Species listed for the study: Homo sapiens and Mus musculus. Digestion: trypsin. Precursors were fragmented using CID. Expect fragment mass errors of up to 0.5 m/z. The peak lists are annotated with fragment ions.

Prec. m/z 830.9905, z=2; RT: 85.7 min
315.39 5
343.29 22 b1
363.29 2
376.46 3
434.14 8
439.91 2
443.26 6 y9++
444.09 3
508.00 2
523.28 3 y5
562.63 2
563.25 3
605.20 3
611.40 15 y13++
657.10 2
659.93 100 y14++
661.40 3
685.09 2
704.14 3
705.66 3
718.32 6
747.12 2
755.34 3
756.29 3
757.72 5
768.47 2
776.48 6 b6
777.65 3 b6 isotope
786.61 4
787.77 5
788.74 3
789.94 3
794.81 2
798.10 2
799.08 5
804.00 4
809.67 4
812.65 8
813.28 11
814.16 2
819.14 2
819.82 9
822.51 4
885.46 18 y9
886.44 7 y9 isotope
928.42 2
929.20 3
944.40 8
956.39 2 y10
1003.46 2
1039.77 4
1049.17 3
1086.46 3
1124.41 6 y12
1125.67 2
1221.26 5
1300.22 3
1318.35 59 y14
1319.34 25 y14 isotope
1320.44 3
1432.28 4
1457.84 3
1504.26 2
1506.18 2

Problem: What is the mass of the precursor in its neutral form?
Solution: M = (m/z − 1.00728) × 2 = 1659.966 Da.

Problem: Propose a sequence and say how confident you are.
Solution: {"(tmt)-LPPPAAPPPAPPPGR": 0.95}

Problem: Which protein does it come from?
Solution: FMR1 autosomal homolog 2 (Fxr2, A0A991EKZ2, Mus musculus), residues 35 to 49.

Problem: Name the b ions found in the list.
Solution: b1 and b6.

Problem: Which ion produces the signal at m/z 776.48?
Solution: Ion: b6. m/z: 776.48. Corresponds to the first 6 residues (LPPPAA), charge 1+.